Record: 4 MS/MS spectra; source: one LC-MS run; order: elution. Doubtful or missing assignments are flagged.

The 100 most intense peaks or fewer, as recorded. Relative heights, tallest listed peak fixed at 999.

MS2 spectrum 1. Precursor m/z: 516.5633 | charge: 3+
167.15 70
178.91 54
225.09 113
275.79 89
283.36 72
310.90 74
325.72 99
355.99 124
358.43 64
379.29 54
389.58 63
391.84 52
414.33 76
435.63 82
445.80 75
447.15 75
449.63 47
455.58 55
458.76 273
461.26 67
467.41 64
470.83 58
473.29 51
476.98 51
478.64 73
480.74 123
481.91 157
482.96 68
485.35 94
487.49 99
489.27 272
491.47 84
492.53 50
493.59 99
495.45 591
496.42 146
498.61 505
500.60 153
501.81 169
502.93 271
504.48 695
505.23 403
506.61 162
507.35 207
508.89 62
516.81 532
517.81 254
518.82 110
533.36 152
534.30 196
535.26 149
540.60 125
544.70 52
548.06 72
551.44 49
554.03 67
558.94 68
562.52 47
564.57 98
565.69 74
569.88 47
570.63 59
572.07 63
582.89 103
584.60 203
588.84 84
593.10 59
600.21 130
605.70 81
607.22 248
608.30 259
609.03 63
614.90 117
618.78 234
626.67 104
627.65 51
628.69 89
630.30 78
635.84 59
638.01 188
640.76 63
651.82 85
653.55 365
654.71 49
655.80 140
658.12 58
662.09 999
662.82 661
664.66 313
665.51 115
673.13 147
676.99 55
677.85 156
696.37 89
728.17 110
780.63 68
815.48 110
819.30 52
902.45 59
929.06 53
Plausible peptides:
1. SHSIGHNSNYM(ox)ER, 0.60
2. another sequence or form, 0.40
Peak assignments: 225.09 b2, 458.76 b9-H2O 2+ or b12 3+, 618.78 y10 2+, 662.09 y11 2+, 728.17 y5, 815.48 y6

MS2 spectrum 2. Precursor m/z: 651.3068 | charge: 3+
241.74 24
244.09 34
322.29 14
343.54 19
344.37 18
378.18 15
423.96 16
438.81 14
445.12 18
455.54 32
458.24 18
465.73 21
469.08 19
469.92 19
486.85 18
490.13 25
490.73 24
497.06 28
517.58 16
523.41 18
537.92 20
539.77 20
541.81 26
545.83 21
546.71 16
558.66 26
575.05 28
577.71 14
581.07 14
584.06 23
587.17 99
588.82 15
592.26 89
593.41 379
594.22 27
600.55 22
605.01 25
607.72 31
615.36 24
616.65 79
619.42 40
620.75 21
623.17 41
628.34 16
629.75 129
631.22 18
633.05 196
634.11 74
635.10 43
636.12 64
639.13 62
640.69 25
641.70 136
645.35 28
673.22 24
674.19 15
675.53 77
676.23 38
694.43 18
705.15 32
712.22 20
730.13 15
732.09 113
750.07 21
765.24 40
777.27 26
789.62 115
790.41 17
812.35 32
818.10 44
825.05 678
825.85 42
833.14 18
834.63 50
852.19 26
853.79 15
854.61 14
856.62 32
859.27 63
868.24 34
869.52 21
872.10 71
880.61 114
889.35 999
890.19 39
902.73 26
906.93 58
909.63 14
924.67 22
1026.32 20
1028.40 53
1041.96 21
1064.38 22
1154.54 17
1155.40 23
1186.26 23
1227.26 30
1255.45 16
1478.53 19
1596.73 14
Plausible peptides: no reliable match

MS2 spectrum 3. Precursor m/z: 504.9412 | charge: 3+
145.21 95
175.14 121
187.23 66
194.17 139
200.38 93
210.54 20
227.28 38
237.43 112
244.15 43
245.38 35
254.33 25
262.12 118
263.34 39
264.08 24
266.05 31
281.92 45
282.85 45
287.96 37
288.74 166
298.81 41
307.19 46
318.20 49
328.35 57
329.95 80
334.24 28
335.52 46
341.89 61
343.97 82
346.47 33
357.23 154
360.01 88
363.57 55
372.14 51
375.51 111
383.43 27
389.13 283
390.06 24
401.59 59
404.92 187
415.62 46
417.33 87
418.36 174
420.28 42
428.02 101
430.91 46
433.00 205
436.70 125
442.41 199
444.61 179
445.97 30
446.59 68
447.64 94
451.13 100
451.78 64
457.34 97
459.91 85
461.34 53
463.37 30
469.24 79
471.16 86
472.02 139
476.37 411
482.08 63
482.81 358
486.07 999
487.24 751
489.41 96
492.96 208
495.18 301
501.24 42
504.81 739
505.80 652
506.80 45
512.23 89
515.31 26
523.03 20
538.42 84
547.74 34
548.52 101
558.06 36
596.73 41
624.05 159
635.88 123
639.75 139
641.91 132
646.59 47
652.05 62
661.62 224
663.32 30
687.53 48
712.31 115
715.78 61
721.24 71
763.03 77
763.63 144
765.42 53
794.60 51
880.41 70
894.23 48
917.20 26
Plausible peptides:
1. AAEEAGIPILSAQSR, 0.85
2. another sequence or form, 0.15
Monoisotopic mass: 1511.7944 Da | Cleavages seen: 5 of 14
Peak assignments: 175.14 y1, 262.12 y2, 472.02 b5, 482.81 b10 2+, 492.96 y9 2+

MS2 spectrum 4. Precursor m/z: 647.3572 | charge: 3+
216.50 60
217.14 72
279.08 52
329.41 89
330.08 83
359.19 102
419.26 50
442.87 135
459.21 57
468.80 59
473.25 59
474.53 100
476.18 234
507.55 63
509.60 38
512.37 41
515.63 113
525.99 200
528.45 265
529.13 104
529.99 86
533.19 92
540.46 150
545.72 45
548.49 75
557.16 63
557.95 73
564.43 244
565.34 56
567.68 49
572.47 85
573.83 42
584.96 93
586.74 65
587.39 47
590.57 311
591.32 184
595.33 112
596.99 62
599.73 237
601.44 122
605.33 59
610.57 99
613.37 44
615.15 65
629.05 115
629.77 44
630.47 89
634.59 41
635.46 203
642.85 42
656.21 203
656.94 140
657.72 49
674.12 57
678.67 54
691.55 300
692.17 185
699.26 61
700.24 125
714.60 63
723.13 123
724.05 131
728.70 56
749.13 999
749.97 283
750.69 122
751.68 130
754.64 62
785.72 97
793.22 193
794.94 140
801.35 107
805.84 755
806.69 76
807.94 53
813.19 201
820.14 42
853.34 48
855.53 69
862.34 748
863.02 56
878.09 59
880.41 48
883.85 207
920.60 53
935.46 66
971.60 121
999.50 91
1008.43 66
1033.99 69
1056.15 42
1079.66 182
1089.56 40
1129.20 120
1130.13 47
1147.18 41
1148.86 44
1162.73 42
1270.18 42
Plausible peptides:
1. SELIDAIAASADIPKAAAGR, 0.99
Monoisotopic mass: 1939.0375 Da | Cleavages seen: 9 of 19 | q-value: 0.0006
Peak assignments: 217.14 b2, 330.08 b3, 529.13 y11 2+, 564.43 y12 2+, 599.73 y13 2+, 656.21 y14 2+, 691.55 y15 2+, 805.84 y17 2+, 862.34 y18 2+, 883.85 b19 2+, 971.60 b10

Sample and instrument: Digestion of the proteins employed trypsin. Peptides were fragmented with CID and the spectra were recorded on LTQ Orbitrap. Fragment m/z values are accurate only to about 0.5.